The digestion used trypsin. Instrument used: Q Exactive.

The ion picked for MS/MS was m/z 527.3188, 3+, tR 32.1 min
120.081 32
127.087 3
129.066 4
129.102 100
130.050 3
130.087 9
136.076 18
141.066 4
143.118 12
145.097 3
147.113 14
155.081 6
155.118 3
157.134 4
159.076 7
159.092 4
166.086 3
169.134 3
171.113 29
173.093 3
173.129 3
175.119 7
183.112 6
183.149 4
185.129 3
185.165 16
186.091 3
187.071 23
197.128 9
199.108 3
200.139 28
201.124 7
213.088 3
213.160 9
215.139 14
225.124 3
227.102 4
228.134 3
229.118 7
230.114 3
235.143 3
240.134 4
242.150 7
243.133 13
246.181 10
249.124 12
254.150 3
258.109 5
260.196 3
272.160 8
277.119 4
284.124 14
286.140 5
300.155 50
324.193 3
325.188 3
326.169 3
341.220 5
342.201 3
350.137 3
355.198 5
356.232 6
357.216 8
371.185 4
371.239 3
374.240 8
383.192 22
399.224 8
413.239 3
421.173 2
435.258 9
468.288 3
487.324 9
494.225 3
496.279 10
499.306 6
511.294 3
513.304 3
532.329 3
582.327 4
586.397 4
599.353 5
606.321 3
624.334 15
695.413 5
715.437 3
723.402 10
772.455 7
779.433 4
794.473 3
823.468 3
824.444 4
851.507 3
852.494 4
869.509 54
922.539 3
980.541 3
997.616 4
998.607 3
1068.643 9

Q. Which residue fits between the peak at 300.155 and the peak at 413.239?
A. Between the peaks lies a gap of 113.084, matching leucine or isoleucine (L/I), for which the residue mass is 113.084.

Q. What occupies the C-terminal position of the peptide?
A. K, that is, lysine.

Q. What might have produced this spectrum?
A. IGELVAKPGEVIQVK
P(correct): 99%
Not ruled out: nothing close

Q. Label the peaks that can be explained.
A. 147.113 [y1] | 246.181 [y2] | 374.240 [y3] | 487.324 [y4] | 586.397 [y5] | 715.437 [y6] | 772.455 [y7] | 869.509 [y8] | 435.258 [y8^2] | 499.306 [y9^2] | 1068.643 [y10] | 171.113 [b2] | 300.155 [b3] | 413.239 [b4] | 129.102 [y1-18] | 130.087 [y1-17] | 356.232 [y3-18] | 357.216 [y3-17] | 143.118 [a2] | 272.160 [a3] | 284.124 [internal PGE] | 286.140 [internal GEV] | 324.193 [internal ELV-18] | 341.220 [internal VIQ] | 342.201 [internal ELV] | 383.192 [internal PGEV] | 399.224 [internal GELV] | 496.279 [internal PGEVI] | 624.334 [internal PGEVIQ]

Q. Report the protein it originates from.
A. Inorganic pyrophosphatase (AA0117_g6906, A0A177DNM8, Alternaria alternata), residues 125 to 139.

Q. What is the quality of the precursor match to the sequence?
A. The error is 0.0 ppm relative to the theoretical m/z of 527.3188.

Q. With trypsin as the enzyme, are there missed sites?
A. Missed sites: 0.